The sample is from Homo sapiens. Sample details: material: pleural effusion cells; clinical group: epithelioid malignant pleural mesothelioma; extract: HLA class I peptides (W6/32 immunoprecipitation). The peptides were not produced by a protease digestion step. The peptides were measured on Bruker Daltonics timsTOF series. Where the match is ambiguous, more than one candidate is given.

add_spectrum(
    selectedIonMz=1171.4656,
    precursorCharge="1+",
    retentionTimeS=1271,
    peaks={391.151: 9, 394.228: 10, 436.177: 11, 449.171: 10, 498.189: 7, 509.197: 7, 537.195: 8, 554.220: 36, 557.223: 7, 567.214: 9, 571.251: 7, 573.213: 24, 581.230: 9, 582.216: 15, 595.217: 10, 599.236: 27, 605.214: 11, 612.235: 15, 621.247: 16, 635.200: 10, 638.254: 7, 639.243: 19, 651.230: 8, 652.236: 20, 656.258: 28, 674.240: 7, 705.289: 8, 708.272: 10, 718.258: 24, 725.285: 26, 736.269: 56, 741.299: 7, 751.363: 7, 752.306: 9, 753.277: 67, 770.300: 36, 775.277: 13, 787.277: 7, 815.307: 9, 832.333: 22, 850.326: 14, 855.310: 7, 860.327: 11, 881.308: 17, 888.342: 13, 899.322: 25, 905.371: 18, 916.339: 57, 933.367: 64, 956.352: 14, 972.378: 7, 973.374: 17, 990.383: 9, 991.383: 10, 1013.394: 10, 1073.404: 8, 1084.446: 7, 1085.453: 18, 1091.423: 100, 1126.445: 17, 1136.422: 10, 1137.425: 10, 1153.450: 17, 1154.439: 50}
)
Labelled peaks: 850.326: y7+ | 1013.394: y8+ | 436.177: b4+ | 599.236: b5+ | 656.258: b6+ | 770.300: b7+ | 933.367: b8+ | 990.383: b9+ | 498.189: y4-H2O+ | 581.230: b5-H2O+ | 582.216: b5-NH3+ | 638.254: b6-H2O+ | 753.277: b7-NH3+ | 916.339: b8-NH3+ | 972.378: b9-H2O+ | 571.251: a5+ | 905.371: a8+ | 1153.450: p-H2O+ | 1154.439: p-NH3+ | 449.171: int(NYGN) | 991.383: b9+ iso1
Leading candidate: TGYNYGNYGY
Chance of being right: 0.99
Modifications: none | Elemental formula: C54H66N12O18 | Calculated mass: 1170.4618 Da | Error: -3.0 ppm | Explained intensity: 41% | Protein: Heterogeneous nuclear ribonucleoprotein D-like (HNRNPDL, O14979) | Position in protein: 380-389 | Organism: Homo sapiens | Measured neutral mass: 1170.458 Da